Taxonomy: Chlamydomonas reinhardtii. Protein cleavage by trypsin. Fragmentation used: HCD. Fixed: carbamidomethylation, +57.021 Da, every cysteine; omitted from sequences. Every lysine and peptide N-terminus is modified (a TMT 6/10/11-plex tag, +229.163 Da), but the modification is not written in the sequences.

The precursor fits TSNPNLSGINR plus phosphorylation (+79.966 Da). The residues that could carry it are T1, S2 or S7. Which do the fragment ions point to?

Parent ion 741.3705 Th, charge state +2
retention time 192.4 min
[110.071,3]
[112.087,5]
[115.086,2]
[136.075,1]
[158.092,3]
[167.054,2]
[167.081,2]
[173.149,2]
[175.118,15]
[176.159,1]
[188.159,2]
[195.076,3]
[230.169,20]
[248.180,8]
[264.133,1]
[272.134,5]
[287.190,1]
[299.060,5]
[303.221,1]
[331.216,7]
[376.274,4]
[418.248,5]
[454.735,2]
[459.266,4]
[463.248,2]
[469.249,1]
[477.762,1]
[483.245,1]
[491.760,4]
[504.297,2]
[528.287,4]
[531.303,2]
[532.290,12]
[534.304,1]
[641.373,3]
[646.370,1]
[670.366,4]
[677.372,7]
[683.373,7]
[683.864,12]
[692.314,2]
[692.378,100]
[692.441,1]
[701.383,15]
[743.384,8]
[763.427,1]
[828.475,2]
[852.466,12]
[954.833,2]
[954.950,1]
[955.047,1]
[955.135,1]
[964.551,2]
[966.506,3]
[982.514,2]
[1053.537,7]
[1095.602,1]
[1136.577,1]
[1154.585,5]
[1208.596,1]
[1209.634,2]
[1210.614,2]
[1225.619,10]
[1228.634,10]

Evidence: b(2)+ at 418.248, b(3)+ at 532.290 and b(5)+ at 743.384. Fits S7. Does not fit S2. The signal assigned to b(1)+ at 331.216, b(3)+ at 532.290 and b(5)+ at 743.384 is compatible with S7 and not with T1. The modification lies on S7, hence TSNPNLS[+79.9663]GINR.

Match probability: 0.99
Ion assignments: 112.087: immonium R-NH3; 158.092: y(1)-NH3+; 175.118: y(1)+; 230.169: cleaved tag; 272.134: y(2)-NH3+; 303.221: a(1)+; 331.216: b(1)+; 418.248: b(2)+; 459.266: y(4)+; 504.297: a(3)+; 528.287: y(5)-H3PO4+; 532.290: b(3)+; 641.373: y(6)-H3PO4+; 692.378: precursor-H3PO4++; 743.384: b(5)+; 852.466: y(8)-H3PO4+; 966.506: y(9)-H3PO4+; 982.514: b(8)-H3PO4+; 1053.537: y(10)-H3PO4+; 1095.602: b(9)-H3PO4+; 1209.634: b(10)-H3PO4+